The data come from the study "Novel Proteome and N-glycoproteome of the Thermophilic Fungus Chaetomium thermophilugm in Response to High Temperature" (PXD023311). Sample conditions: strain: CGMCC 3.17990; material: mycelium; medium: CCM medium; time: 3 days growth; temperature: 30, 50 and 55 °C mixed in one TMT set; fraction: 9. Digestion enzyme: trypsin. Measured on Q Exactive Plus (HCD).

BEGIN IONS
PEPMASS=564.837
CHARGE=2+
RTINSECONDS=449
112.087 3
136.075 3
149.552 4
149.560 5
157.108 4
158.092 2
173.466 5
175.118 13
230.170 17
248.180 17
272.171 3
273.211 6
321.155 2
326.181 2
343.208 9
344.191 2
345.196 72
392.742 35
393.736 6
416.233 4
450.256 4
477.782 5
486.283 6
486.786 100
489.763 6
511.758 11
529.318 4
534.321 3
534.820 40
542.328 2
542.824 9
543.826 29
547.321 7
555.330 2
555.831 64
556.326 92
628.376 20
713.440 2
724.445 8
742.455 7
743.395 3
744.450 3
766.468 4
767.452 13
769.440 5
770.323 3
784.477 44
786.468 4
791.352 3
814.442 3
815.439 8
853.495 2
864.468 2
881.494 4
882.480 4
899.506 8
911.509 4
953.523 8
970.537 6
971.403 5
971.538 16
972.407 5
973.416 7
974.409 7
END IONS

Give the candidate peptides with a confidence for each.
(tmt)-N(deam)AITRPAR
Conf.: 0.95
Runners-up: none in contention

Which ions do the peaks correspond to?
[(112.09, "immonium R-NH3"), (157.11, "y_1-H2O"), (158.09, "y_1-NH3"), (175.12, "y_1"), (230.17, "tag ion"), (326.18, "y_3-NH3"), (343.21, "y_3"), (345.20, "b_1"), (392.74, "y_7++"), (393.74, "b_5++"), (416.23, "b_2"), (477.78, "b_7++"), (529.32, "b_3"), (555.83, "p-H2O++"), (556.33, "p-NH3++"), (713.44, "y_6"), (766.47, "y_7-H2O"), (767.45, "y_7-NH3"), (769.44, "b_5-NH3"), (784.48, "y_7"), (786.47, "b_5")]

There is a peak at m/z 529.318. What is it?
That's b_3 at m/z 529.318, in other words the first 3 residues (NAI), charge 1+.

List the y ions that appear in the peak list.
y1, y3, y6 and y7.